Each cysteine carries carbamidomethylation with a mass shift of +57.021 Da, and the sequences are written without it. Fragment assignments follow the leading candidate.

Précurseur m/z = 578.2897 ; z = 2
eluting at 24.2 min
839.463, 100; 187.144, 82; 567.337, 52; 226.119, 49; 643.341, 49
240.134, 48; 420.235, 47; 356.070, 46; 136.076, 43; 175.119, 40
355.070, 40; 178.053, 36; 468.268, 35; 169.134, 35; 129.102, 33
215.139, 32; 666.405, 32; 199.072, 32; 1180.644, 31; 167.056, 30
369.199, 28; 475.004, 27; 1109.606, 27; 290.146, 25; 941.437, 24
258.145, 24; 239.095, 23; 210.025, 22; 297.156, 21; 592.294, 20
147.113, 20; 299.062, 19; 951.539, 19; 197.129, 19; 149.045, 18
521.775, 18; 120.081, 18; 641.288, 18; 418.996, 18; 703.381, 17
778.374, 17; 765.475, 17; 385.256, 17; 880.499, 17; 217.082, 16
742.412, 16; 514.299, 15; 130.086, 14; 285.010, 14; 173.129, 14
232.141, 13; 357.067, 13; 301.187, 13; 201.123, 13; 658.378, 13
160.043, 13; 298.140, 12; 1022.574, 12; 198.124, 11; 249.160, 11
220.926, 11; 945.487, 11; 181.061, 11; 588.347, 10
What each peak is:
ion	m/z
y1	147.113
y6	592.294
y7	778.374
y8	941.437
b2	215.139
y1-H2O	129.102
y1-NH3	130.086
b2-H2O	197.129
a2	187.144
Imm-Y	136.076
Leading candidate: TIYWTDAASK, high, 90%
Monoisotopic mass: 1154.5608 Da; Error: +3.5 ppm; Bonds covered: 4 of 9; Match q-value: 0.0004; From protein: Very low-density lipoprotein receptor (VLDLR, P98155); Position in protein: 526-535; Species: Homo sapiens; Neutral mass: 1154.565 Da; Stretches of unproven order: T1-I2, T5-S9

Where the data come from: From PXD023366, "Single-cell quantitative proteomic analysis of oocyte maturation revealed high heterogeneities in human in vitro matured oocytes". The sample material stems from Homo sapiens. Sample details: material: oocyte (single cell); time: germinal vesicle stage; treatment: none (immature). Digestion was done with trypsin. Measured on Q Exactive HF (HCD).